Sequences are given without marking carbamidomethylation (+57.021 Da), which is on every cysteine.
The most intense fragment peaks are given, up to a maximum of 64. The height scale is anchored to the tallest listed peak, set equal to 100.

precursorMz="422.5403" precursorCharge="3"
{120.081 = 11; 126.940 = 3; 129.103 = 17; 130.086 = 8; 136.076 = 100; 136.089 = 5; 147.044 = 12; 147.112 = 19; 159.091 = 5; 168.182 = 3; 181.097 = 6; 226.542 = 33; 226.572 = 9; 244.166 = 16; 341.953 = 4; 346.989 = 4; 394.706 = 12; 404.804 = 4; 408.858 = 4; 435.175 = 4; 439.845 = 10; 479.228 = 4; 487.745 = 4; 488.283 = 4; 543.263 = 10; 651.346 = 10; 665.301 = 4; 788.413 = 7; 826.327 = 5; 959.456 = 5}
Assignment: YQWHYNNIK, 99%
Modifications: none | Precursor error: +0.1 ppm | Explained intensity: 57% | Cleavages seen: 5 of 8 | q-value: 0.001 | Residues whose order the peaks leave open: Y1-Q2, N6-I8
Marked peaks:
147.112	y1
488.283	y4
651.346	y5
394.706	y6²⁺
487.745	y7²⁺
129.103	y1-H2O
130.086	y1-NH3
479.228	y7-NH3²⁺
543.263	y8-NH3²⁺
136.076	immonium Y
159.091	immonium W

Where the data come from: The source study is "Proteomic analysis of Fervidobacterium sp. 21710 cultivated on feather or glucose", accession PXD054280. Digestion was done with trypsin. Data were collected on Orbitrap Exploris 480.